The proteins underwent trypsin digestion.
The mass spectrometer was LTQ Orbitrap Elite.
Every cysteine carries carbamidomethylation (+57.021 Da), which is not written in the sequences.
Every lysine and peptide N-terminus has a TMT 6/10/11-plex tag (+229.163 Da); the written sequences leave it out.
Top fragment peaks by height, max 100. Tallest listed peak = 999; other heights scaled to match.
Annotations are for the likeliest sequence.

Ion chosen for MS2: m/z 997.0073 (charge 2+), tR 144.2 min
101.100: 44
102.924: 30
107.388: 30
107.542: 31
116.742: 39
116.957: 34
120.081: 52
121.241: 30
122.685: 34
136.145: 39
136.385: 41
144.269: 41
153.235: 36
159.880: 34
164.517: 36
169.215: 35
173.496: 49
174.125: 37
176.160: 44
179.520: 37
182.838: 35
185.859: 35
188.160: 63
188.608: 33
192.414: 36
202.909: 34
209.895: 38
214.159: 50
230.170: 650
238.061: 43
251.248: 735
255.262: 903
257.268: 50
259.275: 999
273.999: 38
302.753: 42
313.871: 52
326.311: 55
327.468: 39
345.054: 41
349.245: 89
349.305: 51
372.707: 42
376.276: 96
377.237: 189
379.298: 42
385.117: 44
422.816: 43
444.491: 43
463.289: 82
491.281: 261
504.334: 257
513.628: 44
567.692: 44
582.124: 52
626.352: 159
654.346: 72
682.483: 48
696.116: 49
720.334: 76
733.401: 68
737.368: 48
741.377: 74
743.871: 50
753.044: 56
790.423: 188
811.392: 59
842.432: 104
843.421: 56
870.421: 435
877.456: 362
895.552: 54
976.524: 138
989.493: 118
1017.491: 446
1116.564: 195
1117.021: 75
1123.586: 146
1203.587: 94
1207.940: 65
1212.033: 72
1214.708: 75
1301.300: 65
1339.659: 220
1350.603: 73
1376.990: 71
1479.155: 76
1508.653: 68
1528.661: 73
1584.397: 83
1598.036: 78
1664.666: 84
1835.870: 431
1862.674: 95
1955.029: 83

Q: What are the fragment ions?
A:
ion	m/z
y1	376.276
y2	504.334
y5	733.401
y6	790.423
y7	877.456
y8	976.524
y9	1123.586
y11	1339.659
b1	377.237
b2	491.281
b3	654.346
b4	741.377
b5	870.421
b6	1017.491
b7	1116.564
b8	1203.587
a1	349.245
a2	463.289
a3	626.352
a6	989.493
F immonium	120.081
intact tag	230.170

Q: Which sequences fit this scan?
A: FNYSEFVSGGGDQK, 99%

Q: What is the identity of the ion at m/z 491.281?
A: The m/z 491.281 peak is b2, meaning the first 2 residues (FN), charge 1+.

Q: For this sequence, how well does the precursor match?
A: The mass error is +0.3 ppm, as the calculated m/z is 997.0070.